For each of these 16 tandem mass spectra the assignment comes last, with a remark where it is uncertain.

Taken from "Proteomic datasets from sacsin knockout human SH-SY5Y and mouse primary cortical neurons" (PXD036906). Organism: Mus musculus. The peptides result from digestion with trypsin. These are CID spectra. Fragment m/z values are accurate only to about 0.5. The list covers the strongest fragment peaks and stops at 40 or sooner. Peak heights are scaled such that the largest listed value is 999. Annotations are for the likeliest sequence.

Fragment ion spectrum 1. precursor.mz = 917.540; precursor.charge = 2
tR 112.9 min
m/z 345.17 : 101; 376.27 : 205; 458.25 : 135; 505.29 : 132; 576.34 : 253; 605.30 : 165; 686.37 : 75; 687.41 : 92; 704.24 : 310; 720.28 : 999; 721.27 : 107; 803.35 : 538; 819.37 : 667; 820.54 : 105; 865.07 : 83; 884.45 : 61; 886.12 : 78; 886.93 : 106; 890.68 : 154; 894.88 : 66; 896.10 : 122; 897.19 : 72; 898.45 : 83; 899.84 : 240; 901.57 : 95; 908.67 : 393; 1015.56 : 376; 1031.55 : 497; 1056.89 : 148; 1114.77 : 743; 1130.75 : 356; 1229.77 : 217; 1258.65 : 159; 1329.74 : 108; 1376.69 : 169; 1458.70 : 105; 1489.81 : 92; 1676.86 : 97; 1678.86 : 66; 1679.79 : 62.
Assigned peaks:
| m/z | ion |
|---|---|
| 376.27 | y1 +K[TMT6plex] |
| 505.29 | y2 +E |
| 576.34 | y3 +A |
| 704.24 | y4 +Q |
| 803.35 | y5 +V |
| 1015.56 | y7 +VI |
| 1114.77 | y8 +V |
| 1229.77 | y9 +D |
| 1376.69 | y10 +F |
| 1489.81 | y11 +L |
| 345.17 | b1 +[TMT6plex]-D |
| 458.25 | b2 +L |
| 605.30 | b3 +F |
| 720.28 | b4 +D |
| 819.37 | b5 +V |
| 1031.55 | b7 +VI |
| 1130.75 | b8 +V |
| 1258.65 | b9 +Q |
| 1329.74 | b10 +A |
| 1458.70 | b11 +E |
| 686.37 | y4-H2O |
| 687.41 | y4-NH3 |
| 898.45 | y6-H2O |
| 908.67 | p-H2O²⁺ |
| 721.27 | b4+i |
| 820.54 | b5+i |
Candidates, best first:
1. [TMT6plex]-DLFDVVIVQAEK[TMT6plex] (high)
Mods: a TMT 6/10/11-plex tag on the N-terminus and a TMT 6/10/11-plex tag on K12; Bonds covered: 10 of 11; Order not shown by the fragments: V6-I7

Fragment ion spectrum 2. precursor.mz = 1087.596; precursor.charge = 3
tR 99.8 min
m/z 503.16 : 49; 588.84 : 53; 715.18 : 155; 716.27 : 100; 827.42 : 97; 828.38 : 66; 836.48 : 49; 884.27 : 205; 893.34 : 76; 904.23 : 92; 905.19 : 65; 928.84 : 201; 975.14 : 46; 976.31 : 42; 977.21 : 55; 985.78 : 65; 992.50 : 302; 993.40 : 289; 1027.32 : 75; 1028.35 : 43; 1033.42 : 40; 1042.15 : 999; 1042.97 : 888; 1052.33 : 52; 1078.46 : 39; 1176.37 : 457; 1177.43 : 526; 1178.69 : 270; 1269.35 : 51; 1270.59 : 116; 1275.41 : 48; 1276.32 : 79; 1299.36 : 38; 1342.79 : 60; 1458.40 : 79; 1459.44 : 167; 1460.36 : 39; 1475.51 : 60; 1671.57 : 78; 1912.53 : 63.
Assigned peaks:
| m/z | ion |
|---|---|
| 1176.37 | y9 |
| 588.84 | y9²⁺ |
| 1275.41 | y10 +V |
| 1458.40 | y24²⁺ |
| 1671.57 | b12 |
| 928.84 | b14²⁺ +IA |
| 1042.15 | b16²⁺ +QV |
| 1177.43 | b19²⁺ +PSS |
| 827.42 | b12-H2O²⁺ |
| 884.27 | b13-H2O²⁺ or b13-NH3²⁺ |
| 992.50 | b15²⁺ or y7 |
Candidates, best first:
1. [TMT6plex]-LHIPWSYEDSLTIAQVPSSTDISLK[TMT6plex] with an M+2 precursor (fairly high)
Mods: a TMT 6/10/11-plex tag on the N-terminus and a TMT 6/10/11-plex tag on K25; Bonds covered: 6 of 24; From protein: GPI inositol-deacylase (Pgap1, Q3UUQ7); Protein positions: 526-550; Protein's organism: Mus musculus; Order not shown by the fragments: H2-T12, I13-A14, P17-S19, T20-K25

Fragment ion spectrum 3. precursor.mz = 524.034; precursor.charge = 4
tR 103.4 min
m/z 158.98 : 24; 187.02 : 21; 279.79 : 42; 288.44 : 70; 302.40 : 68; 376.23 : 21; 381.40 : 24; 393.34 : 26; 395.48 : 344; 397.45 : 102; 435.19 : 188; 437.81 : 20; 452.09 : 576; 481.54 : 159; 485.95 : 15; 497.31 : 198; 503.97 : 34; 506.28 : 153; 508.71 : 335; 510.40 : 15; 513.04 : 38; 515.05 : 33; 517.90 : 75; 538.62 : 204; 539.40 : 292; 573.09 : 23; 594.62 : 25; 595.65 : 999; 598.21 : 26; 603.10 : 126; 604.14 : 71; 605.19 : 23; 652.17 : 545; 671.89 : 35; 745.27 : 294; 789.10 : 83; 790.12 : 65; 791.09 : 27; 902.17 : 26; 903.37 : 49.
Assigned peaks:
| m/z | ion |
|---|---|
| 513.04 | y2 +HK[TMT6plex] |
| 481.54 | y6²⁺ |
| 538.62 | y7²⁺ +D |
| 595.65 | y8²⁺ +L |
| 745.27 | y10²⁺ +WI |
| 503.97 | b2 +[TMT6plex]-C[Carbamidomethyl]N |
| 603.10 | b3 +V |
| 789.10 | b4 +W |
| 902.17 | b5 +I |
| 508.71 | b6²⁺ +L |
| 485.95 | b2-H2O |
| 395.48 | y4²⁺ or b4²⁺ |
| 652.17 | y9²⁺ or b9²⁺ |
| 158.98 | Imm-W |
Candidates, best first:
1. [TMT6plex]-C[Carbamidomethyl]NVWILDGDLYHK[TMT6plex] with an M+2 precursor (high)
Mods: a TMT 6/10/11-plex tag on the N-terminus, carbamidomethylation on C1 and a TMT 6/10/11-plex tag on K13; Bonds covered: 7 of 12; Order not shown by the fragments: C1-N2, G8-Y11, H12-K13

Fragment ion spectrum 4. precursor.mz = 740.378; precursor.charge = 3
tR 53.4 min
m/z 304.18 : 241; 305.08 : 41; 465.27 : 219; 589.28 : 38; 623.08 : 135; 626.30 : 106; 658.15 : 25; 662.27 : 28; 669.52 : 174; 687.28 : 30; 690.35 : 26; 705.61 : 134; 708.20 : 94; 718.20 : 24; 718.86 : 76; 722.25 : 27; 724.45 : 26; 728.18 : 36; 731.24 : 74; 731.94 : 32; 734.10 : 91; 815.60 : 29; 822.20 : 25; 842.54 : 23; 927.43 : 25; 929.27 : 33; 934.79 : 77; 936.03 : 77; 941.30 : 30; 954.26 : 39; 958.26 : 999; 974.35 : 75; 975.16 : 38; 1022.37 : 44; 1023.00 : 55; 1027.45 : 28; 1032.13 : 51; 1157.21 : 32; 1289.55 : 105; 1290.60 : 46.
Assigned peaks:
| m/z | ion |
|---|---|
| 304.18 | y2 +ER |
| 929.27 | y8 |
| 465.27 | y8²⁺ |
| 623.08 | y11²⁺ +SID |
| 974.35 | b8 |
| 1289.55 | b11 +SID |
| 724.45 | b13²⁺ +GT |
| 958.26 | b17²⁺ |
| 1022.37 | b18²⁺ +E |
| 734.10 | p-H2O³⁺ |
| 975.16 | b8+i |
| 1290.60 | b11+i |
Candidates, best first:
1. [TMT6plex]-GPTSTSVDSIDGTPVRDER with an M+1 precursor (fairly high)
Mods: a TMT 6/10/11-plex tag on the N-terminus; Bonds covered: 5 of 18; From protein: Regulation of nuclear pre-mRNA domain-containing protein 2 (Rprd2, Q6NXI6); Protein positions: 730-748; Protein's organism: Mus musculus; Order not shown by the fragments: G1-D8, S9-D11, G12-T13, P14-D17

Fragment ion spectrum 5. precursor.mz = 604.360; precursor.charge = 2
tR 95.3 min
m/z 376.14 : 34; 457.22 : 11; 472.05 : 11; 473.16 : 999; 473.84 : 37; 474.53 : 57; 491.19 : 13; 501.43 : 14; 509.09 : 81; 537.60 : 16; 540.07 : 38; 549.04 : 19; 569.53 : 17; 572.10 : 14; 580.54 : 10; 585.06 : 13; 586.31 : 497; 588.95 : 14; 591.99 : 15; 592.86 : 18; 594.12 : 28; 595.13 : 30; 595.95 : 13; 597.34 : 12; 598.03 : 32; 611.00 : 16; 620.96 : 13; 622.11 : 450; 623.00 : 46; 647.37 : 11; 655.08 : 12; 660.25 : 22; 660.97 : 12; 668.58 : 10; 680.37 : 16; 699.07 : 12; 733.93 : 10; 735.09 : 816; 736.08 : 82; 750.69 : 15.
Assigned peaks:
| m/z | ion |
|---|---|
| 376.14 | y1 +K[TMT6plex] |
| 473.16 | y2 +P |
| 586.31 | y3 +L |
| 509.09 | b3 +[TMT6plex]-GAC[Trioxidation] |
| 622.11 | b4 +L |
| 594.12 | a4 |
| 595.13 | p-H2O²⁺ |
| 623.00 | b4+i |
Candidates, best first:
1. [TMT6plex]-GAC[Trioxidation]LLPK[TMT6plex] (fairly high)
Mods: a TMT 6/10/11-plex tag on the N-terminus, trioxidation on C3 and a TMT 6/10/11-plex tag on K7; Bonds covered: 4 of 6; From protein: Albumin (ALB, P02769); Protein positions: 198-204; Protein's organism: Bos taurus; Order not shown by the fragments: G1-C3

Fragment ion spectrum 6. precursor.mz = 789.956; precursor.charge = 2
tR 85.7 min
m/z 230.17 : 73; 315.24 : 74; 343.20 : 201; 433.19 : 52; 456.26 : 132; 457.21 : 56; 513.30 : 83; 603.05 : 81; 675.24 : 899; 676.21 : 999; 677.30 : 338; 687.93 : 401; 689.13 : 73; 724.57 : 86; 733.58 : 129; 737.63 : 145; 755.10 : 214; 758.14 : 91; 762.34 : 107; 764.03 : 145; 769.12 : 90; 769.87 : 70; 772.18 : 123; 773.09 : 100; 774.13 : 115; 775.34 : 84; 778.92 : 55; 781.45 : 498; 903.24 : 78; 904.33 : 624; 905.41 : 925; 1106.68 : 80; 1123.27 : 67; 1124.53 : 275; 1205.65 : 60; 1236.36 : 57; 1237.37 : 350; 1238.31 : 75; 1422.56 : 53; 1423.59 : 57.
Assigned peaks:
| m/z | ion |
|---|---|
| 675.24 | y6 |
| 343.20 | b1 +[TMT6plex]-I |
| 456.26 | b2 +L |
| 513.30 | b3 +G |
| 676.21 | b4 +Y |
| 904.33 | b6 +LN[Deamidated] |
| 315.24 | a1 |
| 677.30 | b4+i |
Candidates, best first:
1. [TMT6plex]-ILGYLN[Deamidated]SNVLSR (medium)

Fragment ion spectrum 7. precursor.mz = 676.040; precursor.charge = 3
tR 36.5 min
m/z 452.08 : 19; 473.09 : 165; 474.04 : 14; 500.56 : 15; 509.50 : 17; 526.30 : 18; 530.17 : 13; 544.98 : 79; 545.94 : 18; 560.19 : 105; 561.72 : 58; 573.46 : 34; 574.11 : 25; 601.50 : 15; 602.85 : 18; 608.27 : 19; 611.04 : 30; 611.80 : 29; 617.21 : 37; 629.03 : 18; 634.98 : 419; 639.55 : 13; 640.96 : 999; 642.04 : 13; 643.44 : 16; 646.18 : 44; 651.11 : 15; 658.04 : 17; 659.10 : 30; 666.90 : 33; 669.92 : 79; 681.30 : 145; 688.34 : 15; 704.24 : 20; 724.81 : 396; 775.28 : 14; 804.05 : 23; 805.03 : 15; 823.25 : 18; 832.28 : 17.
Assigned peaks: none made
Candidates, best first: unassigned

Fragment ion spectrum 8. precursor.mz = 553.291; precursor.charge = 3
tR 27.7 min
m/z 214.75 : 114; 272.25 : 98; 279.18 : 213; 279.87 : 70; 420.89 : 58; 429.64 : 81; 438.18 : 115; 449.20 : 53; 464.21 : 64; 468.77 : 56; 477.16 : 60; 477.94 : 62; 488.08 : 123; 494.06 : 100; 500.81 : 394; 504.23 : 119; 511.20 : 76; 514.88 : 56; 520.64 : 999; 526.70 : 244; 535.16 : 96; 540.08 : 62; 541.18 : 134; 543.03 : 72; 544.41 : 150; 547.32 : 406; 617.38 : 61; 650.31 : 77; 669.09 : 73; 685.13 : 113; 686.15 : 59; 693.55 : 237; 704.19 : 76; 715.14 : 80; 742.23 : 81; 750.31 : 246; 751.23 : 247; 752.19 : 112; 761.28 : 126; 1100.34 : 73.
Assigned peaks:
| m/z | ion |
|---|---|
| 272.25 | y2 +PR |
| 214.75 | y3²⁺ +R |
| 279.18 | y4²⁺ +E |
| 449.20 | y7²⁺ +PLE |
| 520.64 | y9²⁺ +SG |
| 617.38 | b4 |
| 704.19 | b5 +S |
| 761.28 | b6 +G |
| 429.64 | b7²⁺ +P |
| 1100.34 | b9 +LE |
| 693.55 | b11²⁺ +ER |
| 742.23 | b12²⁺ +P |
| 420.89 | b7-H2O²⁺ |
| 547.32 | p-H2O³⁺ |
Candidates, best first:
1. [TMT6plex]-ENSGSGPLEERPR with an M+1 precursor (high)
Mods: a TMT 6/10/11-plex tag on the N-terminus; Bonds covered: 8 of 12; From protein: Cadherin EGF LAG seven-pass G-type receptor 2 (Celsr2, Q9R0M0); Protein positions: 2796-2808; Protein's organism: Mus musculus; Order not shown by the fragments: E1-G4, L8-E9

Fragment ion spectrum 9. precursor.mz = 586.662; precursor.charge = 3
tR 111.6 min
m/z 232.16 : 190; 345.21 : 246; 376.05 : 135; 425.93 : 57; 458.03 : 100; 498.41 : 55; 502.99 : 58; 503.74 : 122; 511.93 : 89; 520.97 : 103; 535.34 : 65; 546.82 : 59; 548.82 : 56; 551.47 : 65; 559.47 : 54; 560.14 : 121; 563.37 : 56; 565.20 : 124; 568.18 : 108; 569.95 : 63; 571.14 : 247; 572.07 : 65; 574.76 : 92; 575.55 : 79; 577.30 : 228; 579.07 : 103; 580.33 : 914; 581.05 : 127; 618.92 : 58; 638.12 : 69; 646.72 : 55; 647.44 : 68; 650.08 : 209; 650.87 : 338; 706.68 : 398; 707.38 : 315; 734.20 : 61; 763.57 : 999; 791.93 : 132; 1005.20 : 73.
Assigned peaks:
| m/z | ion |
|---|---|
| 232.16 | y2 +GR |
| 345.21 | y3 +L |
| 458.03 | y4 +L |
| 571.14 | y5 +L |
| 734.20 | y6 +Y |
| 511.93 | b7²⁺ |
| 650.08 | b9²⁺ +YL |
| 706.68 | b10²⁺ +L |
| 763.57 | b11²⁺ +L |
| 791.93 | b12²⁺ +G |
| 580.33 | p-H2O³⁺ |
| 572.07 | y5+i |
Candidates, best first:
1. [TMT6plex]-YDEITATYLLLGR with an M+1 precursor (fairly high)
Mods: a TMT 6/10/11-plex tag on the N-terminus; Bonds covered: 6 of 12; From protein: MAP/microtubule affinity-regulating kinase 3 (Mark3, Q03141); Protein positions: 354-366; Protein's organism: Mus musculus; Order not shown by the fragments: Y1-T7

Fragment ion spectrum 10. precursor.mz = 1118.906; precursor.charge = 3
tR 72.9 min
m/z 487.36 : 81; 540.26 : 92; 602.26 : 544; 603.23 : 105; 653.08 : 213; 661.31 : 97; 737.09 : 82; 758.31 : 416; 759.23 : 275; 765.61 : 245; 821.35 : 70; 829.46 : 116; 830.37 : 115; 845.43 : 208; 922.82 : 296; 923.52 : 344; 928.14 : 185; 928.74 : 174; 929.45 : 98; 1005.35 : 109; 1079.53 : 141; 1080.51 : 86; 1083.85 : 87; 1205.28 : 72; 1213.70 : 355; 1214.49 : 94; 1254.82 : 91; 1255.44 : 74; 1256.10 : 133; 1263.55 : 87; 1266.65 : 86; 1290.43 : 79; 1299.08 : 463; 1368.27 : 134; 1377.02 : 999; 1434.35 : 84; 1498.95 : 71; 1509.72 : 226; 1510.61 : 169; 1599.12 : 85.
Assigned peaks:
| m/z | ion |
|---|---|
| 661.31 | y4 |
| 758.31 | y5 +P |
| 845.43 | y6 +S |
| 1079.53 | y8 +PH |
| 540.26 | y8²⁺ |
| 653.08 | y10²⁺ +PQ |
| 737.09 | y12²⁺ +PA |
| 765.61 | y13²⁺ +G |
| 922.82 | y16²⁺ +GEE |
| 1213.70 | y22²⁺ |
| 1263.55 | y23²⁺ +V |
| 1377.02 | y26²⁺ +GAV |
| 1434.35 | y27²⁺ +N[Deamidated] |
| 1498.95 | y28²⁺ +E |
| 487.36 | b2 +[TMT6plex]-QE |
| 602.26 | b3 +N[Deamidated] |
| 829.46 | b6 +GAV |
| 1266.65 | b10 |
| 1509.72 | b13 +AGD |
| 1255.44 | b23²⁺ |
| 1299.08 | b24²⁺ +S |
| 1205.28 | y22-NH3²⁺ |
| 603.23 | b3+i |
| 1080.51 | y8+i |
| 1510.61 | b13+i |
Candidates, best first:
1. [TMT6plex]-QEN[Deamidated]GAVVPLQAGDGEEGPAPQPHSPPSTK[TMT6plex] with an M+1 precursor (fairly high)
Mods: a TMT 6/10/11-plex tag on the N-terminus, deamidation on N3 and a TMT 6/10/11-plex tag on K29; Bonds covered: 14 of 28; From protein: Proline-rich transmembrane protein 2 (Prrt2, E9PUL5); Protein positions: 185-213; Protein's organism: Mus musculus; Order not shown by the fragments: G4-V6, P8-Q10, A11-D13, G14-E16, P18-A19, P20-Q21, P22-H23, P26-K29

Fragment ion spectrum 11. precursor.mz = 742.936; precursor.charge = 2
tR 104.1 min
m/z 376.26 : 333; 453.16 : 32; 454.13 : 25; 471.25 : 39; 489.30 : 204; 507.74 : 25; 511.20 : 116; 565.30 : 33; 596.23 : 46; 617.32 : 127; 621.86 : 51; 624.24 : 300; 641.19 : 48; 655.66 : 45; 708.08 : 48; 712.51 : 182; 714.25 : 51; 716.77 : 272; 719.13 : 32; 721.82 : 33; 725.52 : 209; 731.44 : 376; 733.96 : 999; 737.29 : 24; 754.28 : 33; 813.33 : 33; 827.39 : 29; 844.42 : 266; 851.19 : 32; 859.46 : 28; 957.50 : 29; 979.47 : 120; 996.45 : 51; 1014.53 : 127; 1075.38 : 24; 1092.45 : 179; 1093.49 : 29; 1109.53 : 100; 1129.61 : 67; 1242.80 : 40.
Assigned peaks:
| m/z | ion |
|---|---|
| 376.26 | y1 +K[TMT6plex] |
| 489.30 | y2 +L |
| 617.32 | y3 +Q |
| 731.44 | y4 +N |
| 844.42 | y5 +L |
| 957.50 | y6 +L |
| 1014.53 | y7 +G |
| 507.74 | y7²⁺ |
| 1129.61 | y8 +D |
| 565.30 | y8²⁺ |
| 1242.80 | y9 +L |
| 621.86 | y9²⁺ |
| 641.19 | b6 |
| 754.28 | b7 +L |
| 996.45 | b9 +NQ |
| 1109.53 | b10 +L |
| 827.39 | y5-NH3 |
| 453.16 | b4-H2O |
| 511.20 | b5-NH3 |
| 624.24 | b6-NH3 |
| 737.29 | b7-NH3 |
| 979.47 | b9-NH3 |
| 1092.45 | b10-NH3 |
| 733.96 | p-H2O²⁺ |
| 1093.49 | b10-NH3+i |
Candidates, best first:
1. QNLDGLLNQLK[TMT6plex] (high)
Mods: a TMT 6/10/11-plex tag on K11; Bonds covered: 9 of 10; From protein: Cytoplasmic dynein 1 heavy chain 1 (Dync1h1, Q9JHU4); Protein positions: 1359-1369; Protein's organism: Mus musculus; Order not shown by the fragments: Q1-N2

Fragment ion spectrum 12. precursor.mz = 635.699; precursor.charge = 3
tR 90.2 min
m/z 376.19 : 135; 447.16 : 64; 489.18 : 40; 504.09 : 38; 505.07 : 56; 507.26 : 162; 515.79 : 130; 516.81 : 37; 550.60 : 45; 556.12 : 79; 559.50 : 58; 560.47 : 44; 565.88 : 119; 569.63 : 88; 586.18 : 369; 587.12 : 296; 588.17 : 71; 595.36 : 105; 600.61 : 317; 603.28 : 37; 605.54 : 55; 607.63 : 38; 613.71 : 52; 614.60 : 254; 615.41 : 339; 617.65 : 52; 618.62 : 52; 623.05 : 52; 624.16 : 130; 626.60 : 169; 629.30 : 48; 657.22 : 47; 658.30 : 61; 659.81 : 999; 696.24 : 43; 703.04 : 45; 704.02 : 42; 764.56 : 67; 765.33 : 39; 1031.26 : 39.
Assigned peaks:
| m/z | ion |
|---|---|
| 376.19 | y1 +K[TMT6plex] |
| 586.18 | y3 +PL |
| 657.22 | y4 +A |
| 658.30 | y10²⁺ |
| 515.79 | b8²⁺ |
| 624.16 | b10²⁺ +SE |
| 659.81 | b11²⁺ +A |
| 614.60 | b10-H2O²⁺ |
| 507.26 | b8-H2O²⁺ or b8-NH3²⁺ |
Candidates, best first:
1. [TMT6plex]-GTEAIETVSEAPLK[TMT6plex] with an M+2 precursor (fairly high)
Mods: a TMT 6/10/11-plex tag on the N-terminus and a TMT 6/10/11-plex tag on K14; Bonds covered: 5 of 13; From protein: Nuclear receptor corepressor 2 (Ncor2, Q9WU42); Protein positions: 879-892; Protein's organism: Mus musculus; Order not shown by the fragments: G1-A4, I5-V8, S9-E10, P12-L13

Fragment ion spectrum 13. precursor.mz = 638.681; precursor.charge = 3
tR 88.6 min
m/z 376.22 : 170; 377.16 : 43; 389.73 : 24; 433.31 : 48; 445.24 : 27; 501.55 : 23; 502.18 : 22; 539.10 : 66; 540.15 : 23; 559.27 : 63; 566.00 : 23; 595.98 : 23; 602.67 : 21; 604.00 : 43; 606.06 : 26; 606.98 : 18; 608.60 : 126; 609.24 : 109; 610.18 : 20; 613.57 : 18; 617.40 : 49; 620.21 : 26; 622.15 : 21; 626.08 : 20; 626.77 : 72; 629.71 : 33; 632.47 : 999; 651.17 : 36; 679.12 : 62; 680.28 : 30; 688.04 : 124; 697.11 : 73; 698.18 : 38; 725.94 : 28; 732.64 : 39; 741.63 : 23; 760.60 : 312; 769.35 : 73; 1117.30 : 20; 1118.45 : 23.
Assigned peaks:
| m/z | ion |
|---|---|
| 376.22 | y1 +K[TMT6plex] |
| 559.27 | b8²⁺ |
| 608.60 | b9²⁺ +V |
| 688.04 | b11²⁺ +GT |
| 769.35 | b12²⁺ +Y |
| 760.60 | b12-H2O²⁺ or b5 |
| 632.47 | p-H2O³⁺ |
| 377.16 | y1+i |
Candidates, best first:
1. [TMT6plex]-SQSIDEIDVGTYK[TMT6plex] with an M+1 precursor (high)
Mods: a TMT 6/10/11-plex tag on the N-terminus and a TMT 6/10/11-plex tag on K13; Bonds covered: 4 of 12; From protein: Leucine-rich repeat-containing protein 7 (Lrrc7, Q80TE7); Protein positions: 947-959; Protein's organism: Mus musculus; Order not shown by the fragments: S1-D8, G10-T11

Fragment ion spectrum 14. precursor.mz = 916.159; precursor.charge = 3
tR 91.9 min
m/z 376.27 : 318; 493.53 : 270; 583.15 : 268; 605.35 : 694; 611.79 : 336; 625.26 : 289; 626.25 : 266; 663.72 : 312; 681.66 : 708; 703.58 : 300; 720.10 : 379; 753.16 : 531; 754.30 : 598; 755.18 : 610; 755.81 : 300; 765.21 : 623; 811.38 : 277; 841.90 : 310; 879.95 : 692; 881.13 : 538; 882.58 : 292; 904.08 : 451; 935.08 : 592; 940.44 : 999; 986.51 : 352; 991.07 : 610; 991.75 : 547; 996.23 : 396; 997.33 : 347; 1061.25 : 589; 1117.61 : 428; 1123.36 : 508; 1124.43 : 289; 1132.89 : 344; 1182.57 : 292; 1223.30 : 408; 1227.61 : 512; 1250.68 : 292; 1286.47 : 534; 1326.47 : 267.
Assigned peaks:
| m/z | ion |
|---|---|
| 376.27 | y1 +K[TMT6plex] |
| 605.35 | y3 +TQ |
| 765.21 | y4 +C[Carbamidomethyl] |
| 1227.61 | b10 |
| 1326.47 | b11 +V |
| 663.72 | b11²⁺ |
| 841.90 | b14²⁺ +LNE |
| 935.08 | b16²⁺ +EG |
| 991.75 | b17²⁺ +I |
Candidates, best first:
1. [TMT6plex]-VAVGQDDLTVVLNEEGIC[Carbamidomethyl]TQK[TMT6plex] (fairly high)
Mods: a TMT 6/10/11-plex tag on the N-terminus, carbamidomethylation on C18 and a TMT 6/10/11-plex tag on K21; Bonds covered: 7 of 20; Order not shown by the fragments: V1-V10, L12-E14, E15-G16, T19-Q20

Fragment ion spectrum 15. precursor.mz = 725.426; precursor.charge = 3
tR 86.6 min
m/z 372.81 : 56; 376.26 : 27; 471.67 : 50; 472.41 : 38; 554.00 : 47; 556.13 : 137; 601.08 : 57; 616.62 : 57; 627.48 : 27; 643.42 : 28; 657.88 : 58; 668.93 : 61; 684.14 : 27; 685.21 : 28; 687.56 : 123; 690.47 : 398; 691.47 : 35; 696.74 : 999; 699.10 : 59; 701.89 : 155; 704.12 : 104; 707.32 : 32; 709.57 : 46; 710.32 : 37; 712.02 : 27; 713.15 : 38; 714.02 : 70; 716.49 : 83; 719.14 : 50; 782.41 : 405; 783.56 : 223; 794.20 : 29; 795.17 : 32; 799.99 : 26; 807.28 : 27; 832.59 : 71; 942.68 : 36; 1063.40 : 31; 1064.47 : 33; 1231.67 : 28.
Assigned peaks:
| m/z | ion |
|---|---|
| 376.26 | y1 +K[TMT6plex] |
| 372.81 | y5²⁺ |
| 942.68 | y7 +PT |
| 556.13 | y9²⁺ +PA |
| 696.74 | y12²⁺ +PPS |
| 782.41 | b6 |
| 1231.67 | b11 |
| 616.62 | b11²⁺ |
| 687.56 | y12-H2O²⁺ |
| 783.56 | b6+i |
Candidates, best first:
1. [TMT6plex]-APSTPVPPSPAPTPGLTK[TMT6plex] with an M+1 precursor (low)

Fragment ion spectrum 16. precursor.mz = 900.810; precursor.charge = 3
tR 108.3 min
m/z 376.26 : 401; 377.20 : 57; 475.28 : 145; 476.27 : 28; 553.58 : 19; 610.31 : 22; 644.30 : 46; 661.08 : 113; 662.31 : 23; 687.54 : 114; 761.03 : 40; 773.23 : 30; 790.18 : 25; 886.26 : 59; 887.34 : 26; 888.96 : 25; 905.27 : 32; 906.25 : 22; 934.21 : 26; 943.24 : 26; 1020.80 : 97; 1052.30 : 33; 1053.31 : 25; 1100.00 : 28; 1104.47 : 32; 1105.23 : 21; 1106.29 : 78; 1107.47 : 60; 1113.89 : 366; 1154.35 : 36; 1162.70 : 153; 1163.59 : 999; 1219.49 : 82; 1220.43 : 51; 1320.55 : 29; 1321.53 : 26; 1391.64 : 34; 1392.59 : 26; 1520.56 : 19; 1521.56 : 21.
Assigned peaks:
| m/z | ion |
|---|---|
| 376.26 | y1 +K[TMT6plex] |
| 475.28 | y2 +V |
| 790.18 | y4 +EW |
| 905.27 | y5 +D |
| 1052.30 | y6 +F |
| 886.26 | b6 |
| 943.24 | b7 +G |
| 1106.29 | b8 +Y |
| 1219.49 | b9 +L |
| 610.31 | b9²⁺ |
| 1320.55 | b10 +T |
| 1391.64 | b11 +A |
| 1520.56 | b12 +E |
| 761.03 | b12²⁺ |
| 1020.80 | b16²⁺ |
| 1113.89 | b17²⁺ +W |
| 687.54 | b11-H2O²⁺ |
| 1104.47 | b17-H2O²⁺ |
| 661.08 | y3 or b10²⁺ |
| 1162.70 | y18-H2O²⁺ or b18²⁺ |
| 377.20 | y1+i |
| 476.27 | y2+i |
| 906.25 | y5+i |
| 1053.31 | y6+i |
| 1107.47 | b8+i |
| 1220.43 | b9+i |
| 1321.53 | b10+i |
| 1392.59 | b11+i |
| 1521.56 | b12+i |
Candidates, best first:
1. [TMT6plex]-ETAIELGYLTAEQFDEWVK[TMT6plex] (high)
Mods: a TMT 6/10/11-plex tag on the N-terminus and a TMT 6/10/11-plex tag on K19; Bonds covered: 13 of 18; Order not shown by the fragments: E1-L6